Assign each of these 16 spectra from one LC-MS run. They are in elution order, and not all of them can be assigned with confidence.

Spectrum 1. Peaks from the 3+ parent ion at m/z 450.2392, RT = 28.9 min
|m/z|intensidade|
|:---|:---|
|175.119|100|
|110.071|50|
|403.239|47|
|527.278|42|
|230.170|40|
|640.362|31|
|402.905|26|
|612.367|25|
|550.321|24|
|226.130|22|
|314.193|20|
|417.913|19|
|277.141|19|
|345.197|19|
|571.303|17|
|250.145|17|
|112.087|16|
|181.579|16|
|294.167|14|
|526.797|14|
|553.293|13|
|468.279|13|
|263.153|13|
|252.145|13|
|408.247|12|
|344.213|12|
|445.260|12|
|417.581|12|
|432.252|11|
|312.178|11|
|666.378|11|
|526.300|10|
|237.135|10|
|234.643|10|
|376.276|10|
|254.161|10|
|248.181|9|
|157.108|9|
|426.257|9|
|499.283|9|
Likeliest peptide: [+229.1629]-NTS[+79.9663]GLVHRR
Est. probability: 95%
Modifications: a TMT 6/10/11-plex tag on the N-terminus and phosphorylation on S3; Observed mass: 1347.696 Da; Order not shown by the fragments: S3-V6, H7-R8
Labelled peaks: 175.119 -> y1 | 468.279 -> y3 | 234.643 -> y3(2+) | 344.213 -> b1 | 445.260 -> b2 | 157.108 -> y1-H2O | 314.193 -> y2-NH3 | 226.130 -> y3-NH3(2+) | 550.321 -> y4-NH3 | 571.303 -> b4-H3PO4 | 417.581 -> precursor-H3PO4(3+) | 110.071 -> H immonium | 112.087 -> R-NH3 immonium | 230.170 -> tag ion

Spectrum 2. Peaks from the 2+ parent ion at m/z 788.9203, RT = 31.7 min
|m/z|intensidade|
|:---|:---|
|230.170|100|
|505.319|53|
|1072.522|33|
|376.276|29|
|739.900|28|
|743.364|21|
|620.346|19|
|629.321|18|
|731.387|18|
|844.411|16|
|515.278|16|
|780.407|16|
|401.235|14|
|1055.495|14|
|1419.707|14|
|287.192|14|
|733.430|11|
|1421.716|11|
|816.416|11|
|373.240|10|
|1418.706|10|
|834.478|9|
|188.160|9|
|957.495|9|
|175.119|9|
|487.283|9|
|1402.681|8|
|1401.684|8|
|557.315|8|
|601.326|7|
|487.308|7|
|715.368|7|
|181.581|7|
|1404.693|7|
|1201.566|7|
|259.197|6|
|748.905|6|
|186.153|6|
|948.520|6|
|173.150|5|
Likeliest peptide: [+229.1629]-GNNNNTLDEK[+229.1629]
Est. probability: 99%
Modifications: a TMT 6/10/11-plex tag on the N-terminus and a TMT 6/10/11-plex tag on K10; Observed mass: 1575.826 Da; Order not shown by the fragments: none
Labelled peaks: 376.276 -> y1 | 505.319 -> y2 | 620.346 -> y3 | 733.430 -> y4 | 834.478 -> y5 | 948.520 -> y6 | 287.192 -> b1 | 401.235 -> b2 | 515.278 -> b3 | 629.321 -> b4 | 743.364 -> b5 | 844.411 -> b6 | 957.495 -> b7 | 1072.522 -> b8 | 1201.566 -> b9 | 487.308 -> y2-H2O | 1055.495 -> b8-NH3 | 259.197 -> a1 | 373.240 -> a2 | 487.283 -> a3 | 601.326 -> a4 | 715.368 -> a5 | 816.416 -> a6 | 780.407 -> precursor-NH3(2+) | 230.170 -> tag ion

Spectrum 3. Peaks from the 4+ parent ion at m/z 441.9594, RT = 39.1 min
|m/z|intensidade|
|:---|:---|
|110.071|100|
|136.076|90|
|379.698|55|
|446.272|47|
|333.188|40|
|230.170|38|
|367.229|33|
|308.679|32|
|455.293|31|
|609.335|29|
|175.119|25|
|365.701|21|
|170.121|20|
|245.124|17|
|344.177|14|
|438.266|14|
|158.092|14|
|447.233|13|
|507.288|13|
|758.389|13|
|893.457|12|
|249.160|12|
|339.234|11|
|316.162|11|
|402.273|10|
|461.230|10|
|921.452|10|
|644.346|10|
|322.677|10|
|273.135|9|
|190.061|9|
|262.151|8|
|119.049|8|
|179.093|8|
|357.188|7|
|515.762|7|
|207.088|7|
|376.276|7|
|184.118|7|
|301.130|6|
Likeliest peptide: [+229.1629]-HAS[+79.9663]HNYHYLASR
Est. probability: 99%
Modifications: a TMT 6/10/11-plex tag on the N-terminus and phosphorylation on S3; Observed mass: 1763.808 Da; Order not shown by the fragments: S3-H7
Labelled peaks: 175.119 -> y1 | 262.151 -> y2 | 333.188 -> y3 | 446.272 -> y4 | 609.335 -> y5 | 367.229 -> b1 | 184.118 -> b1(2+) | 438.266 -> b2 | 158.092 -> y1-NH3 | 245.124 -> y2-NH3 | 316.162 -> y3-NH3 | 507.288 -> b3-H3PO4 | 644.346 -> b4-H3PO4 | 322.677 -> b4-H3PO4(2+) | 758.389 -> b5-H3PO4 | 379.698 -> b5-H3PO4(2+) | 921.452 -> b6-H3PO4 | 461.230 -> b6-H3PO4(2+) | 339.234 -> a1 | 273.135 -> YH-CO internal | 301.130 -> YH internal | 110.071 -> H immonium | 136.076 -> Y immonium | 230.170 -> tag ion

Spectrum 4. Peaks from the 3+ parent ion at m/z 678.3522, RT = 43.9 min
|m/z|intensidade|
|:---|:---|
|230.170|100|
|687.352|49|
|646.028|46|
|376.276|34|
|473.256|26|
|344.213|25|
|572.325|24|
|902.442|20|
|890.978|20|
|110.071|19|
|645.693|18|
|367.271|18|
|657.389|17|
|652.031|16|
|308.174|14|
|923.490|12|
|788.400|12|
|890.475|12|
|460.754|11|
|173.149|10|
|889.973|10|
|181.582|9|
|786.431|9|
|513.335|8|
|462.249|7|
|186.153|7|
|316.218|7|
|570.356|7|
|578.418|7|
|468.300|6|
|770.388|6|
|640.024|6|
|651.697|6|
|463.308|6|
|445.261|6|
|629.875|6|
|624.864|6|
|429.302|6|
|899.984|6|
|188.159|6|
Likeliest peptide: [+229.1629]-NIDDTET[+79.9663]SDK[+229.1629]K[+229.1629]
Est. probability: 85%
Other candidates: [+229.1629]-NIDDTETS[+79.9663]DK[+229.1629]K[+229.1629] (10%)
Localization is not certain.
Modifications: a TMT 6/10/11-plex tag on the N-terminus, phosphorylation on T7, a TMT 6/10/11-plex tag on K10 and a TMT 6/10/11-plex tag on K11; Observed mass: 2032.035 Da; Order not shown by the fragments: I2-D3, E6-T7, S8-D9
Labelled peaks under the best match: 376.276 -> y1 | 367.271 -> y2(2+) | 468.300 -> y4(2+) | 344.213 -> b1 | 572.325 -> b3 | 687.352 -> b4 | 788.400 -> b5 | 624.864 -> y7-H3PO4(2+) | 770.388 -> b5-H2O | 316.218 -> a1 | 429.302 -> a2 | 645.693 -> precursor-H3PO4(3+) | 230.170 -> tag ion

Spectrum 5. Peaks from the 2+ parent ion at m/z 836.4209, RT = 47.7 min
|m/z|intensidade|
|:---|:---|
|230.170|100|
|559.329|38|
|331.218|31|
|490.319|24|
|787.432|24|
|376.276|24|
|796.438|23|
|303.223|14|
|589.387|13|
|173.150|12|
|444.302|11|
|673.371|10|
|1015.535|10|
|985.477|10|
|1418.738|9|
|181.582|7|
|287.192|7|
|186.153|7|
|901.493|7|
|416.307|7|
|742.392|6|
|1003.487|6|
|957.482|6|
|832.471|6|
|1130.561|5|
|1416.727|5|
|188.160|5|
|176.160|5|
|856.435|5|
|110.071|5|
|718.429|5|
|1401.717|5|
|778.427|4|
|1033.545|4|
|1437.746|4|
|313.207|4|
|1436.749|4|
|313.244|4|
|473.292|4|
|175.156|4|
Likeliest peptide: [+229.1629]-TIDNS[+79.9663]NEVNK[+229.1629]
Est. probability: 99%
Modifications: a TMT 6/10/11-plex tag on the N-terminus, phosphorylation on S5 and a TMT 6/10/11-plex tag on K10; Observed mass: 1670.827 Da; Order not shown by the fragments: none
Labelled peaks: 376.276 -> y1 | 490.319 -> y2 | 589.387 -> y3 | 718.429 -> y4 | 832.471 -> y5 | 331.218 -> b1 | 444.302 -> b2 | 559.329 -> b3 | 673.371 -> b4 | 473.292 -> y2-NH3 | 901.493 -> y6-H3PO4 | 1015.535 -> y7-H3PO4 | 1130.561 -> y8-H3PO4 | 742.392 -> b5-H3PO4 | 856.435 -> b6-H3PO4 | 985.477 -> b7-H3PO4 | 303.223 -> a1 | 416.307 -> a2 | 787.432 -> precursor-H3PO4(2+) | 230.170 -> tag ion

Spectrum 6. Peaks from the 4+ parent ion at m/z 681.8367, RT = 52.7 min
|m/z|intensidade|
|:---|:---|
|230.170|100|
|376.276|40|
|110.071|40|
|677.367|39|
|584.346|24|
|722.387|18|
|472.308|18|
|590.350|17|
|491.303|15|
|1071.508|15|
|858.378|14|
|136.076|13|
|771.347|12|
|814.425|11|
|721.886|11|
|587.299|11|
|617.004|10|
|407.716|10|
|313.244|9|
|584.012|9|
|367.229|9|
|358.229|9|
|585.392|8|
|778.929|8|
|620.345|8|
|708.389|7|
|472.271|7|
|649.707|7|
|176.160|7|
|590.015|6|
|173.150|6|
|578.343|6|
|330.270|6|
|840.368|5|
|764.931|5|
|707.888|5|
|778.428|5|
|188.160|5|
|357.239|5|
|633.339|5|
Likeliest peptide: [+229.1629]-QNDS[+79.9663]DSINK[+229.1629]IPC[+57.0215]HGEDK[+229.1629]
Est. probability: 70%
Other candidates: [+229.1629]-QNDSDS[+79.9663]INK[+229.1629]IPC[+57.0215]HGEDK[+229.1629] (30%)
Localization is not certain.
Observed mass: 2723.318 Da
Labelled peaks under the best match: 376.276 -> y1 | 491.303 -> y2 | 620.345 -> y3 | 677.367 -> y4 | 814.425 -> y5 | 407.716 -> y5(2+) | 1071.508 -> y7 | 358.229 -> b1 | 472.271 -> b2 | 587.299 -> b3 | 771.347 -> b5-H3PO4 | 858.378 -> b6-H3PO4 | 721.886 -> b9-H3PO4(2+) | 778.428 -> b10-H3PO4(2+) | 472.308 -> NK[+229.1629] internal | 585.392 -> INK[+229.1629] internal | 110.071 -> H immonium | 230.170 -> tag ion | 722.387 -> b9-H3PO4(2+) M+1 | 778.929 -> b10-H3PO4(2+) M+1

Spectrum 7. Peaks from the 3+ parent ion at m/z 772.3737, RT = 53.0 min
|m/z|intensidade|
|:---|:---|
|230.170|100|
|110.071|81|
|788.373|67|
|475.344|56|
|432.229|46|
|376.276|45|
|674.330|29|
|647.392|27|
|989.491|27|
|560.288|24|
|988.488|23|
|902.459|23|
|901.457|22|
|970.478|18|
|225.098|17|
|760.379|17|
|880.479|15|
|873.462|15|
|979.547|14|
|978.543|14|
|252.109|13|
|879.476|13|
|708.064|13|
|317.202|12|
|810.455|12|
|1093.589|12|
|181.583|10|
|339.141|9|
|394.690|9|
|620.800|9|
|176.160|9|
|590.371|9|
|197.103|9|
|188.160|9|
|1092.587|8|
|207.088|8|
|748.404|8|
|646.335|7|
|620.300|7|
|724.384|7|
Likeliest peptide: [+229.1629]-SDQNNISHNVS[+79.9663]YGDVK[+229.1629]
Est. probability: 99%
Modifications: a TMT 6/10/11-plex tag on the N-terminus, phosphorylation on S11 and a TMT 6/10/11-plex tag on K16; Observed mass: 2314.099 Da; Order not shown by the fragments: H8-N9, V10-S11
Labelled peaks: 376.276 -> y1 | 475.344 -> y2 | 590.371 -> y3 | 647.392 -> y4 | 810.455 -> y5 | 317.202 -> b1 | 432.229 -> b2 | 560.288 -> b3 | 674.330 -> b4 | 788.373 -> b5 | 901.457 -> b6 | 988.488 -> b7 | 620.300 -> b9(2+) | 879.476 -> y6-H3PO4 | 978.543 -> y7-H3PO4 | 1092.587 -> y8-H3PO4 | 970.478 -> b7-H2O | 646.335 -> a4 | 760.379 -> a5 | 873.462 -> a6 | 197.103 -> SH-CO internal | 207.088 -> SH-H2O internal | 225.098 -> SH internal | 252.109 -> HN internal | 339.141 -> SHN internal | 110.071 -> H immonium | 230.170 -> tag ion | 620.800 -> b9(2+) M+1 | 902.459 -> b6 M+1 | 979.547 -> y7-H3PO4 M+1 | 989.491 -> b7 M+1

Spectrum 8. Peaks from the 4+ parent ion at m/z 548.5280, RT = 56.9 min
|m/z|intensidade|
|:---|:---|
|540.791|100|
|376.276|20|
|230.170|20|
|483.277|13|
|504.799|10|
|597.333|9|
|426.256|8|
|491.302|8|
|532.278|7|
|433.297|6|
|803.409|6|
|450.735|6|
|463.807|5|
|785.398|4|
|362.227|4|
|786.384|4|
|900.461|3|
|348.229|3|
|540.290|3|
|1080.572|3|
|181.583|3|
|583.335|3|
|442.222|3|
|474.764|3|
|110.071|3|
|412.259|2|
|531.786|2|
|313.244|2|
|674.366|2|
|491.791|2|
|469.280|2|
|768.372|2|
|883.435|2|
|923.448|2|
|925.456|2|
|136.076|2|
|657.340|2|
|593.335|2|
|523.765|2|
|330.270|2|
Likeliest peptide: [+229.1629]-RHSLQNDLPES[+79.9663]NDK[+229.1629]
Est. probability: 99%
Modifications: a TMT 6/10/11-plex tag on the N-terminus, phosphorylation on S11 and a TMT 6/10/11-plex tag on K14; Observed mass: 2190.083 Da; Order not shown by the fragments: R1-L4, P9-N12
Labelled peaks: 376.276 -> y1 | 491.302 -> y2 | 362.227 -> b4(2+) | 426.256 -> b5(2+) | 483.277 -> b6(2+) | 1080.572 -> b7 | 540.791 -> b7(2+) | 597.333 -> b8(2+) | 674.366 -> y4-H3PO4 | 803.409 -> y5-H3PO4 | 900.461 -> y6-H3PO4 | 450.735 -> y6-H3PO4(2+) | 593.335 -> b3-NH3 | 474.764 -> b6-NH3(2+) | 531.786 -> b7-H2O(2+) | 532.278 -> b7-NH3(2+) | 110.071 -> H immonium | 230.170 -> tag ion

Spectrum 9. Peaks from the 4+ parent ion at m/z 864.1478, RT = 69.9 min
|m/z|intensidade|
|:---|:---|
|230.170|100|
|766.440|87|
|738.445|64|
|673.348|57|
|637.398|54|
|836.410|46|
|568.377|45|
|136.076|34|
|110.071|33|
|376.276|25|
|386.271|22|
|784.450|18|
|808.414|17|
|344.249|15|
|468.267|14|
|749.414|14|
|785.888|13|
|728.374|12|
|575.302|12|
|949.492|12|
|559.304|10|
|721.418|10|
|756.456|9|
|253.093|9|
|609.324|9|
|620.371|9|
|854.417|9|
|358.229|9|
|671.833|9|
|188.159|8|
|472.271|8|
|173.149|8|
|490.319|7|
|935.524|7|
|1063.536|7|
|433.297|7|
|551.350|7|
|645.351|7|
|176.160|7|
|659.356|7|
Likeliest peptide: [+229.1629]-QNSNYINNINDEHDIYEDNYS[+79.9663]RGK[+229.1629]
Est. probability: 99%
Modifications: a TMT 6/10/11-plex tag on the N-terminus, phosphorylation on S21 and a TMT 6/10/11-plex tag on K24; Observed mass: 3452.562 Da; Order not shown by the fragments: N8-R22
Labelled peaks: 376.276 -> y1 | 433.297 -> y2 | 358.229 -> b1 | 472.271 -> b2 | 559.304 -> b3 | 673.348 -> b4 | 836.410 -> b5 | 949.492 -> b6 | 1063.536 -> b7 | 935.524 -> y6-H3PO4 | 468.267 -> y6-H3PO4(2+) | 671.833 -> y9-H3PO4(2+) | 728.374 -> y10-H3PO4(2+) | 785.888 -> y11-H3PO4(2+) | 854.417 -> y12-H3PO4(2+) | 645.351 -> a4 | 808.414 -> a5 | 110.071 -> H immonium | 136.076 -> Y immonium | 230.170 -> tag ion

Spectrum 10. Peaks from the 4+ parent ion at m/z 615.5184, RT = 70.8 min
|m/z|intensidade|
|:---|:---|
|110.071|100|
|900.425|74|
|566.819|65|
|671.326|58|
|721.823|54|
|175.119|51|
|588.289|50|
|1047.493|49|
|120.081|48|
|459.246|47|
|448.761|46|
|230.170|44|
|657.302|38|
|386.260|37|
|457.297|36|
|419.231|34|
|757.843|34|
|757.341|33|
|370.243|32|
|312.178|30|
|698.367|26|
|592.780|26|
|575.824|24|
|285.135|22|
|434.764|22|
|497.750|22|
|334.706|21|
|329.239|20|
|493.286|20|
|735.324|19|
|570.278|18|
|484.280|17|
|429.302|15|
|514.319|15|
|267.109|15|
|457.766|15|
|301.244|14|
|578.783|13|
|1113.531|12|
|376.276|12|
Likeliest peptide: [+229.1629]-VGAGS[+79.9663]DSDFHEEAIM[+15.9949]EFHR
Est. probability: 60%
Other candidates: [+229.1629]-VGAGSDS[+79.9663]DFHEEAIM[+15.9949]EFHR (40%)
Localization is not certain.
Observed mass: 2458.044 Da
Labelled peaks under the best match: 175.119 -> y1 | 312.178 -> y2 | 459.246 -> y3 | 588.289 -> y4 | 735.324 -> y5 | 329.239 -> b1 | 386.260 -> b2 | 457.297 -> b3 | 514.319 -> b4 | 570.278 -> y4-H2O | 671.326 -> y5-CH4SO | 1113.531 -> y9-CH4SO | 698.367 -> b6-H3PO4 | 900.425 -> b8-H3PO4 | 1047.493 -> b9-H3PO4 | 592.780 -> b10-H3PO4(2+) | 657.302 -> b11-H3PO4(2+) | 721.823 -> b12-H3PO4(2+) | 757.341 -> b13-H3PO4(2+) | 301.244 -> a1 | 429.302 -> a3 | 267.109 -> HE internal | 285.135 -> FH internal | 110.071 -> H immonium | 120.081 -> F immonium | 230.170 -> tag ion | 757.843 -> b13-H3PO4(2+) M+1

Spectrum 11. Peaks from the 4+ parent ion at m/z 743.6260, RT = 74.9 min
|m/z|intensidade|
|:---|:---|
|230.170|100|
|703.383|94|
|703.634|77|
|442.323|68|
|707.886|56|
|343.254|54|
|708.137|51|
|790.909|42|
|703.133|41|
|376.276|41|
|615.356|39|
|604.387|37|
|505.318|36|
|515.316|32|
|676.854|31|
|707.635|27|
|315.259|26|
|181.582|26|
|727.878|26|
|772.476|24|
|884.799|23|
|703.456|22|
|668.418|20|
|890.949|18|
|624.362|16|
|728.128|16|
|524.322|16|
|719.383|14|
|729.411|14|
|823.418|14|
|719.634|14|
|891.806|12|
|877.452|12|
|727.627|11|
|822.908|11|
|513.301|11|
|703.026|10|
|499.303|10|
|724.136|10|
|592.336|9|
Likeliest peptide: [+229.1629]-IVPENSRM[+15.9949]EDLDAETRS[+79.9663]VVEK[+229.1629]
Est. probability: 85%
Other candidates: [+229.1629]-IVPENSRM[+15.9949]EDLDAET[+79.9663]RSVVEK[+229.1629] (15%)
Localization is not certain.
Modifications: a TMT 6/10/11-plex tag on the N-terminus, oxidation on M8, phosphorylation on S17 and a TMT 6/10/11-plex tag on K21; Observed mass: 2970.475 Da; Order not shown by the fragments: P3-E4, N5-R7, M8-D12, A13-S17
Labelled peaks under the best match: 376.276 -> y1 | 505.318 -> y2 | 604.387 -> y3 | 703.456 -> y4 | 343.254 -> b1 | 442.323 -> b2 | 668.418 -> b4 | 513.301 -> b7(2+) | 822.908 -> b12(2+) | 772.476 -> y5-H3PO4 | 515.316 -> y7-H3PO4(2+) | 615.356 -> y9-H3PO4(2+) | 729.411 -> y11-H3PO4(2+) | 315.259 -> a1 | 727.627 -> precursor-CH4SO(4+) | 230.170 -> tag ion | 727.878 -> precursor-CH4SO(4+) M+1 | 728.128 -> precursor-CH4SO(4+) M+2

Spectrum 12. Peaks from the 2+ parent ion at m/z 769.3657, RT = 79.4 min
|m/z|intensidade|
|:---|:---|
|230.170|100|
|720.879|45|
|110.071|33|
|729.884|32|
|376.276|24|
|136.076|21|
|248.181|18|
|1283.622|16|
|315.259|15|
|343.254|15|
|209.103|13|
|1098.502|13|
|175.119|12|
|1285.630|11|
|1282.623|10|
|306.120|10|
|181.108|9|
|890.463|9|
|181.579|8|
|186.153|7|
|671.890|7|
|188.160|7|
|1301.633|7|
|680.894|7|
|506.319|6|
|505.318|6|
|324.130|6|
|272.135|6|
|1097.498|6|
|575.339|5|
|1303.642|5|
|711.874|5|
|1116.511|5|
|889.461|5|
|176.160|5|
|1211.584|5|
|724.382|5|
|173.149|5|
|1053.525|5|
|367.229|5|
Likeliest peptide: [+229.1629]-IYS[+79.9663]AENYVNR
Est. probability: 99%
Modifications: a TMT 6/10/11-plex tag on the N-terminus and phosphorylation on S3; Observed mass: 1536.717 Da; Order not shown by the fragments: S3-N9
Labelled peaks: 175.119 -> y1 | 343.254 -> b1 | 506.319 -> b2 | 272.135 -> y2-NH3 | 1097.498 -> y9-H3PO4 | 575.339 -> b3-H3PO4 | 889.461 -> b6-H3PO4 | 315.259 -> a1 | 136.076 -> Y immonium | 230.170 -> tag ion

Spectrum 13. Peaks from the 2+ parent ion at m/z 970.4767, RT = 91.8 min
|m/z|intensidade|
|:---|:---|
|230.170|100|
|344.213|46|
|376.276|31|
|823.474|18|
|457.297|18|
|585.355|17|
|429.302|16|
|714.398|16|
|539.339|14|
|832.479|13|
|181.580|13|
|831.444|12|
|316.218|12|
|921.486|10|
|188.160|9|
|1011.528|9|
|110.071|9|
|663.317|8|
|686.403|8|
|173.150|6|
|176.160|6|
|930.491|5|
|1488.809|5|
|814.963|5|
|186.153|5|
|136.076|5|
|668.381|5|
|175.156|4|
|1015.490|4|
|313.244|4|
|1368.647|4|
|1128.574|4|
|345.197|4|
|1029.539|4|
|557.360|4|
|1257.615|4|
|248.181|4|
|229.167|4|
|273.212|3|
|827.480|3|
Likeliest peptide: [+229.1629]-NIQEIS[+79.9663]DYEYK[+229.1629]
Est. probability: 99%
Modifications: a TMT 6/10/11-plex tag on the N-terminus, phosphorylation on S6 and a TMT 6/10/11-plex tag on K11; Observed mass: 1938.939 Da; Order not shown by the fragments: S6-D7
Labelled peaks: 376.276 -> y1 | 539.339 -> y2 | 668.381 -> y3 | 831.444 -> y4 | 344.213 -> b1 | 457.297 -> b2 | 585.355 -> b3 | 714.398 -> b4 | 827.480 -> b5 | 1015.490 -> y6-H3PO4 | 1128.574 -> y7-H3PO4 | 1257.615 -> y8-H3PO4 | 1011.528 -> b7-H3PO4 | 316.218 -> a1 | 429.302 -> a2 | 557.360 -> a3 | 686.403 -> a4 | 921.486 -> precursor-H3PO4(2+) | 136.076 -> Y immonium | 230.170 -> tag ion

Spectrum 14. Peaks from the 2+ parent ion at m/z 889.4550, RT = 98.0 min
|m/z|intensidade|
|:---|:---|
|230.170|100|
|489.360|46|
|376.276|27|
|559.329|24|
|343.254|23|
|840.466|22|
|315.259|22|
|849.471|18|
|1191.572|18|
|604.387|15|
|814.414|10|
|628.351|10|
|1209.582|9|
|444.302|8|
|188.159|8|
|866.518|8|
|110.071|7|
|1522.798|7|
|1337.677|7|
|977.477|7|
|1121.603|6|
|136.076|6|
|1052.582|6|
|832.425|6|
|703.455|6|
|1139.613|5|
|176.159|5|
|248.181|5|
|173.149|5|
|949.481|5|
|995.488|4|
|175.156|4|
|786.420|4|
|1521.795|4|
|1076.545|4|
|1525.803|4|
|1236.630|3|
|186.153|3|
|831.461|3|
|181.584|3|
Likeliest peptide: [+229.1629]-ITDS[+79.9663]GEYVDLK[+229.1629]
Est. probability: 99%
Modifications: a TMT 6/10/11-plex tag on the N-terminus, phosphorylation on S4 and a TMT 6/10/11-plex tag on K11; Observed mass: 1776.895 Da; Order not shown by the fragments: G5-E6
Labelled peaks: 376.276 -> y1 | 489.360 -> y2 | 604.387 -> y3 | 703.455 -> y4 | 866.518 -> y5 | 1052.582 -> y7 | 343.254 -> b1 | 444.302 -> b2 | 559.329 -> b3 | 1121.603 -> y8-H3PO4 | 1236.630 -> y9-H3PO4 | 1337.677 -> y10-H3PO4 | 628.351 -> b4-H3PO4 | 814.414 -> b6-H3PO4 | 977.477 -> b7-H3PO4 | 1076.545 -> b8-H3PO4 | 1191.572 -> b9-H3PO4 | 315.259 -> a1 | 840.466 -> precursor-H3PO4(2+) | 136.076 -> Y immonium | 230.170 -> tag ion

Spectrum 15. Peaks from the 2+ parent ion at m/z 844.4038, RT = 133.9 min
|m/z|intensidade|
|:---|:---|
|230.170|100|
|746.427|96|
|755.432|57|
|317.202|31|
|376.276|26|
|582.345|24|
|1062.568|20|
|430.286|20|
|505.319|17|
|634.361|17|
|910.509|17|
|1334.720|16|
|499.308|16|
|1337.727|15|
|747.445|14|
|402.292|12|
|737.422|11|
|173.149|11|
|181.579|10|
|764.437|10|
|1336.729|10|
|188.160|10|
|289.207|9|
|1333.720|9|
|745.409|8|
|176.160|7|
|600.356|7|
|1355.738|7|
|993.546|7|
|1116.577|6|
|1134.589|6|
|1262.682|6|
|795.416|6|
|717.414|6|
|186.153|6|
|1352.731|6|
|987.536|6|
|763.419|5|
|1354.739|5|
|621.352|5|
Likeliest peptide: [+229.1629]-SLS[+79.9663]T[+79.9663]YLEEK[+229.1629]
Est. probability: 90%
Other candidates: [+229.1629]-SLS[+79.9663]TY[+79.9663]LEEK[+229.1629] (5%)
Localization is not certain.
Modifications: a TMT 6/10/11-plex tag on the N-terminus, phosphorylation on S3, phosphorylation on T4 and a TMT 6/10/11-plex tag on K9; Observed mass: 1686.793 Da; Order not shown by the fragments: S3-T4
Labelled peaks under the best match: 376.276 -> y1 | 505.319 -> y2 | 634.361 -> y3 | 747.445 -> y4 | 910.509 -> y5 | 317.202 -> b1 | 430.286 -> b2 | 993.546 -> y6-H3PO4 | 499.308 -> b3-H3PO4 | 289.207 -> a1 | 402.292 -> a2 | 795.416 -> precursor-H3PO4(2+) | 230.170 -> tag ion

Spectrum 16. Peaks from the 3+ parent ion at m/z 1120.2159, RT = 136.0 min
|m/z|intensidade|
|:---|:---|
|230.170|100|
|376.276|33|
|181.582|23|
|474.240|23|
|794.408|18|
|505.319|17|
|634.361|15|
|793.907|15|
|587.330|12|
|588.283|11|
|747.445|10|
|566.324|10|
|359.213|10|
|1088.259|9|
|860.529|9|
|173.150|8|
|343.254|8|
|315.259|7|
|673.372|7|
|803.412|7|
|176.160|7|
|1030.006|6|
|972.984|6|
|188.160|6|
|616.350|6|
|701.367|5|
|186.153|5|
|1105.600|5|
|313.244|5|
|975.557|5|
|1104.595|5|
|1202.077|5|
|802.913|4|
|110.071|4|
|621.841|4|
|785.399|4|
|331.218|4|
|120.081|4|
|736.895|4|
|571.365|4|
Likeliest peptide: [+229.1629]-EDNIK[+229.1629]DS[+79.9663]TQDIEDNVEDLIEEK[+229.1629]
Est. probability: 90%
Other candidates: [+229.1629]-EDNIK[+229.1629]DST[+79.9663]QDIEDNVEDLIEEK[+229.1629] (5%)
Localization is not certain.
Modifications: a TMT 6/10/11-plex tag on the N-terminus, a TMT 6/10/11-plex tag on K5, phosphorylation on S7 and a TMT 6/10/11-plex tag on K22; Observed mass: 3357.626 Da; Order not shown by the fragments: K5-D6, S7-V15
Labelled peaks under the best match: 376.276 -> y1 | 505.319 -> y2 | 634.361 -> y3 | 747.445 -> y4 | 860.529 -> y5 | 975.557 -> y6 | 1104.595 -> y7 | 359.213 -> b1 | 474.240 -> b2 | 588.283 -> b3 | 701.367 -> b4 | 587.330 -> b6(2+) | 616.350 -> y3-H2O | 621.841 -> b7-H3PO4(2+) | 793.907 -> b10-H3PO4(2+) | 331.218 -> a1 | 673.372 -> a4 | 230.170 -> tag ion | 794.408 -> b10-H3PO4(2+) M+1 | 1105.600 -> y7 M+1

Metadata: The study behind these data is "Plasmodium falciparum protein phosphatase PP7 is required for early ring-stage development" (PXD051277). The sample originates from Plasmodium falciparum 3D7. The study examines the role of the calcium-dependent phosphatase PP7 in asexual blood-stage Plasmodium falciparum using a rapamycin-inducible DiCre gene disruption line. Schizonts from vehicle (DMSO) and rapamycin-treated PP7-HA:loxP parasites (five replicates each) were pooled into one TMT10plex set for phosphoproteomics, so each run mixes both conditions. Sample conditions: strain: 3D7 DiCre PP7-HA:loxP; material: schizonts (saponin-lysed parasite pellet); medium: RPMI 1640 with Albumax II in human erythrocytes; extract: SMOAC phosphopeptide enrichment, basic reversed-phase fractionation; tmt channels: vehicle (DMSO) vs rapamycin-induced PP7 disruption, 5 each; fraction: fraction 4. Enzyme used for proteolysis: trypsin. Mass spectrometer Orbitrap Eclipse, fragmentation HCD.